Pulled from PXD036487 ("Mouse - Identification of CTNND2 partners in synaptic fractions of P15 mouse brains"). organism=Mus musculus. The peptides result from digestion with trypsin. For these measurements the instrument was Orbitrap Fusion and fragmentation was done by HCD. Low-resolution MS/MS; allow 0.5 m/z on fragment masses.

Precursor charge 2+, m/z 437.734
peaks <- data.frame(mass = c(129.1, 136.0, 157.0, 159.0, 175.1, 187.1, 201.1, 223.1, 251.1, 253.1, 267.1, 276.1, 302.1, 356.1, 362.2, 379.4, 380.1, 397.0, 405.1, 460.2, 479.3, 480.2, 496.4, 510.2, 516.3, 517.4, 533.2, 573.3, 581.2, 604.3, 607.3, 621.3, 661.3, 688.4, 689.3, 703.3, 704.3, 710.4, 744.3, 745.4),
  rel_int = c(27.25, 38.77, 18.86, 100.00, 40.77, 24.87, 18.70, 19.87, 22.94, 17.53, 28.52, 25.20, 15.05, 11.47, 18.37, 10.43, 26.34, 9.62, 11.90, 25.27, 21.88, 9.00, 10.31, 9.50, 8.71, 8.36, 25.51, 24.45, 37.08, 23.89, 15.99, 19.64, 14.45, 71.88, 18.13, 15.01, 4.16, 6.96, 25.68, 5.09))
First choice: SVDISPTR
Estimated probability: 98%
Matched intensity: 45%; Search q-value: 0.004; From protein: FERM domain-containing protein 4A (Frmd4a, Q8BIE6); Residues: 675-682; Taxon: Mus musculus; Order taken from the database: S1-V2, S5-P6
Identified fragments:
157.0 y_1-H2O
159.0 a_2
175.1 y_1
187.1 b_2
276.1 y_2
302.1 b_3
460.2 y_4
573.3 y_5
581.2 b_6-H2O
688.4 y_6
689.3 y_6 M+1